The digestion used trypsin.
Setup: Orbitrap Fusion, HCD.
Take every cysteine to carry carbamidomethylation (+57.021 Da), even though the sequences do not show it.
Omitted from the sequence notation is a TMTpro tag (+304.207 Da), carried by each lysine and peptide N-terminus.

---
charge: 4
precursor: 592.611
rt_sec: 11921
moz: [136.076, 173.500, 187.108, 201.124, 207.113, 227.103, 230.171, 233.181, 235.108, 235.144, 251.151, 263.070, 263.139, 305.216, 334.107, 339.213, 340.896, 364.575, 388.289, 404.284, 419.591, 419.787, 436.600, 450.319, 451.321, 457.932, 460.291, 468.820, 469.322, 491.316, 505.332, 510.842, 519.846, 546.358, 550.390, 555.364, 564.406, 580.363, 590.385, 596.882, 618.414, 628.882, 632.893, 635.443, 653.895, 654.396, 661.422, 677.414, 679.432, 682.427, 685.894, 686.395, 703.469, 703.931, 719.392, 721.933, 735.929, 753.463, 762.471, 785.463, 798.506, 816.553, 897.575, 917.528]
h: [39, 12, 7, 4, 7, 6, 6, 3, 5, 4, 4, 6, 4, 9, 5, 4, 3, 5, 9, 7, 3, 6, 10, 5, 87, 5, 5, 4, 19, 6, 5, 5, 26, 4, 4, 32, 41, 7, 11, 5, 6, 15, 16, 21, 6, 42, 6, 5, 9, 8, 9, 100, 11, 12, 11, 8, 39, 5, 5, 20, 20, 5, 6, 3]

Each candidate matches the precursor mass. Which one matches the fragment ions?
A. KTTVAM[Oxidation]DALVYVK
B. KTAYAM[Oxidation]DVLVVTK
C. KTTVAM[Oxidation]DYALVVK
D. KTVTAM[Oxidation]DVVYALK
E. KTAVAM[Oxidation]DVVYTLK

Candidate D. Compare the matched b and y ions: 7 for A, 2 for B, 7 for C, 13 for D and 3 for E.

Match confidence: confident, 99%
Marked peaks: y1+ 451.321, y2+ 564.406, y3+ 635.443, y4+ 798.506, y5+ 897.575, b2++ 419.787, b3++ 469.322, b4++ 519.846, b5++ 555.364, b6++ 628.882, b7++ 686.395, b8++ 735.929, b9++ 785.463, y3-NH3+ 618.414, b4-H2O++ 510.842, b5-H2O++ 546.358, int. TV 201.124, int. YA-CO 207.113, int. YA 235.108, int. VY-CO 235.144, int. M[Oxidation]D 263.070, int. VY 263.139, int. AM[Oxidation]D 334.107, imm. Y 136.076, intact tag 305.216